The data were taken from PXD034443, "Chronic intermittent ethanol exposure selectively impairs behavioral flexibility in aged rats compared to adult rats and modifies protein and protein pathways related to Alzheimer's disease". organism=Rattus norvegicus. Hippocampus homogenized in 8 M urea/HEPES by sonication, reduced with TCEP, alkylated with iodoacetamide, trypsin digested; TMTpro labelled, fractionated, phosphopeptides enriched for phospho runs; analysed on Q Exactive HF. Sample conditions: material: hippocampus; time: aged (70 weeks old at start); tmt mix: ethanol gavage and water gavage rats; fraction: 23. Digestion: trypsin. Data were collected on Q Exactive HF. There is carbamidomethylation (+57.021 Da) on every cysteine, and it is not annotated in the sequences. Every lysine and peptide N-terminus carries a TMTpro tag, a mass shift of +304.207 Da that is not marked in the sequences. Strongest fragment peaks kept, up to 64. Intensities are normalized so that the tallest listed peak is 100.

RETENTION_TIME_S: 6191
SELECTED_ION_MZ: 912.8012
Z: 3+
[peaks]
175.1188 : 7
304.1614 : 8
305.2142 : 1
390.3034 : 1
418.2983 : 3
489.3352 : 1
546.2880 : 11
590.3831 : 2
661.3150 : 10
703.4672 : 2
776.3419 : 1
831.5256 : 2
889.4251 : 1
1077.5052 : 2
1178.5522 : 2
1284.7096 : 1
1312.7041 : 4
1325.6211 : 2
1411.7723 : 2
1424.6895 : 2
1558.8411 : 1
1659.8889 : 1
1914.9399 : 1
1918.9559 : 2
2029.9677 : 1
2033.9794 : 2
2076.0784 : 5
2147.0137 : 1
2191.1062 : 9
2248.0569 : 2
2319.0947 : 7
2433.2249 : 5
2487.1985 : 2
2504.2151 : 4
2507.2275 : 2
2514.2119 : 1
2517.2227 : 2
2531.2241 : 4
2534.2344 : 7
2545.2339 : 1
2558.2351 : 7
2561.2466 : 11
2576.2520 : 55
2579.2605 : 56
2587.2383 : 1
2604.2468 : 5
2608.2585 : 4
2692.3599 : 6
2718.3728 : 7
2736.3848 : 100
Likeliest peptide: IATIQQTTEVFTSTLDDLEER, carrying a sodium ion in place of a proton (+21.982 Da) at an undetermined site [90%]
From protein: Gamma-aminobutyric acid type B receptor subunit 1 (Gabbr1, Q9Z0U4); Taxon: Rattus norvegicus
Fragment matches:
y1 175.12
y2 304.16
tag ion 305.21
a1 390.30
b1 418.30
b2 489.34
y4 546.29
b3 590.38
y5 661.32
b4 703.47
y6 776.34
b5 831.53
y7 889.43
y9 1077.51
y10 1178.55
a9 1284.71
b9 1312.70
y11 1325.62
b10 1411.77
y12 1424.69
b11 1558.84
b12 1659.89
b16 2076.08
y18 2147.01
b17 2191.11
y19 2248.06
y20 2319.09
b19 2433.22
b20-NH3 2545.23
parent 2736.38